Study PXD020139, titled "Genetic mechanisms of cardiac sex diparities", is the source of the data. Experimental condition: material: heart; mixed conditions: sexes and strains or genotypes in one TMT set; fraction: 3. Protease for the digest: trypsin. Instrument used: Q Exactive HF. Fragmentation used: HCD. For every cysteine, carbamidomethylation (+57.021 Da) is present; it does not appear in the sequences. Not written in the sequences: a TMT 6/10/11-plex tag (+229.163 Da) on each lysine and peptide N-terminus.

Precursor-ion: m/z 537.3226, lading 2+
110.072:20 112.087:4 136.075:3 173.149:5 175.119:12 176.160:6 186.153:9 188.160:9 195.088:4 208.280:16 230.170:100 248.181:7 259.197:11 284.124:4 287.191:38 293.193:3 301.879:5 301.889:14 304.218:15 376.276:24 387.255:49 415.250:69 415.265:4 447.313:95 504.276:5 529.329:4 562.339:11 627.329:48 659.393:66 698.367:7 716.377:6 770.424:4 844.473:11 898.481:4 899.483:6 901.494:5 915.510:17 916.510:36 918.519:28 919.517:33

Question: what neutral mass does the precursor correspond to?
From (m/z − 1.00728) × 2 we get 1072.631 Da.

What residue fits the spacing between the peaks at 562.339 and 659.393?
The gap comes to 97.054. The residue that fits is proline (P), residue mass 97.053.

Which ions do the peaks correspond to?
230.170: intact tag
259.197: a1
284.124: internal PDA
287.191: b1
376.276: y1
387.255: a3
415.250: b3
447.313: y2
562.339: y3
627.329: b5
659.393: y4
698.367: b6
770.424: y6-NH3

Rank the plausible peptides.
GAGPDAK - good, 95%

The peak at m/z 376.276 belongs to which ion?
m/z 376.276 corresponds to y1, i.e. the last residue (K), charge 1+.